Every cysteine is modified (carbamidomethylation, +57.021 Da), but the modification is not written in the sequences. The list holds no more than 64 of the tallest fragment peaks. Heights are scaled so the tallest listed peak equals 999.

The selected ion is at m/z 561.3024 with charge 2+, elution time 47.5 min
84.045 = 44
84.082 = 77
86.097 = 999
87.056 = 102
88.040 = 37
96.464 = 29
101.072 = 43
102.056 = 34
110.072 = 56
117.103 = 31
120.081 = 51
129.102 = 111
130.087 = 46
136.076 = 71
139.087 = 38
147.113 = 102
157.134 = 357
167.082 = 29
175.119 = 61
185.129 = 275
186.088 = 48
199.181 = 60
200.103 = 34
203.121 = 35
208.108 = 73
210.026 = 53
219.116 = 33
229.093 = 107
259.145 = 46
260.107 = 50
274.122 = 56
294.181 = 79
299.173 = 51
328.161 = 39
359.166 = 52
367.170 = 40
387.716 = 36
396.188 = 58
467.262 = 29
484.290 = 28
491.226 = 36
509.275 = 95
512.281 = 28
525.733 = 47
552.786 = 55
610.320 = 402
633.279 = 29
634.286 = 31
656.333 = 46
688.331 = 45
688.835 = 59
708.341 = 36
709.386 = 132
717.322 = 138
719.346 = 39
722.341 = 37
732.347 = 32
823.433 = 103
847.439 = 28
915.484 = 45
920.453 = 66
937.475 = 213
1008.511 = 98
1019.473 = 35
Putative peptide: LANNVTSQFK (99%)
Mods: none; Elemental formula: C49H80N14O16; Calculated mass: 1120.5877 Da; Mass error: +2.3 ppm; Share of listed intensity explained: 70%; From protein: Transcription factor BTF3 (WBGene00101443, A0A2A6BYZ1); Residues: 122-131; Taxon: Pristionchus pacificus
Annotated peaks:
* 84.045 = immonium Q-NH3
* 84.082 = immonium K-NH3
* 86.097 = immonium L/I
* 87.056 = immonium N
* 101.072 = immonium Q
* 120.081 = immonium F
* 129.102 = y1-H2O
* 130.087 = y1-NH3
* 147.113 = y1
* 157.134 = a2
* 185.129 = b2
* 186.088 = int(AN)
* 229.093 = int(NN)
* 294.181 = y2
* 299.173 = b3
* 328.161 = int(NNV)
* 396.188 = b4-NH3
* 484.290 = a5
* 509.275 = y4
* 512.281 = b5
* 552.786 = p-NH3^2
* 610.320 = y5
* 709.386 = y6
* 823.433 = y7
* 920.453 = y8-NH3
* 937.475 = y8
* 1008.511 = y9

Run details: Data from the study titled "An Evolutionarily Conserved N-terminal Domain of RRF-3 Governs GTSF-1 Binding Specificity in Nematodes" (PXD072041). The study's record names Caenorhabditis briggsae and Pristionchus pacificus. Sample conditions: material: whole animals (gravid adults); genotype: wild type; treatment: IgG control (rabbit IgG); time: adult; extract: immunoprecipitation. The protein sample was treated with trypsin for digestion. Spectra from Q Exactive Plus, fragmentation method HCD.